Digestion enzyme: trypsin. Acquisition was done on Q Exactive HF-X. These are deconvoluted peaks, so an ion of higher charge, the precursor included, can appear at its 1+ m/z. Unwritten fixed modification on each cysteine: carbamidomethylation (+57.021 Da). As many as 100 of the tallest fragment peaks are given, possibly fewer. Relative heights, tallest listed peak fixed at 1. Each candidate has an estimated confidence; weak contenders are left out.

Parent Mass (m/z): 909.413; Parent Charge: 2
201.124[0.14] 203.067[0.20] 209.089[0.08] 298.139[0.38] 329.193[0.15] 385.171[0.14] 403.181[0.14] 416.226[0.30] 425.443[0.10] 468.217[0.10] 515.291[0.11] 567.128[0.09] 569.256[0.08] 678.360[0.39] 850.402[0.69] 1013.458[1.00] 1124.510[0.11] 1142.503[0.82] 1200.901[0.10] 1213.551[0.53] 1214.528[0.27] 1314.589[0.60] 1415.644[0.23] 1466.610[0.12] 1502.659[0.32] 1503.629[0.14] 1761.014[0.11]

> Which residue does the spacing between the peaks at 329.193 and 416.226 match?
Difference 87.033, in line with serine (S) (residue mass 87.032).

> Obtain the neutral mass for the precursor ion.
1816.811 Da [(m/z − 1.00728) × 2].

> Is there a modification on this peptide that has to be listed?
No, there is none to report.

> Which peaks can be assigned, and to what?
- 329.19: y3
- 416.23: y4
- 515.29: y5
- 678.36: y6
- 850.40: y8
- 1013.46: y9
- 1142.50: y10
- 1213.55: y11
- 1314.59: y12
- 1415.64: y13
- 1502.66: y14
- 203.07: b2
- 403.18: b4
- 1124.51: y10-18
- 298.14: b3-18
- 385.17: b4-18
- 201.12: internal SI

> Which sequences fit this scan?
#1 DSISTTAEYGDYVSGPR (prob. 0.99)

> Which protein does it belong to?
Ketol-acid reductoisomerase (NADP(+)) (ilvC, B1XL20, Picosynechococcus sp.), residues 249 to 265.

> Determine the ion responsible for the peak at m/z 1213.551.
m/z 1213.551 is due to y11, that is, the last 11 residues (AEYGDYVSGPR), charge 1+.

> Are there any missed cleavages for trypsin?
No missed sites.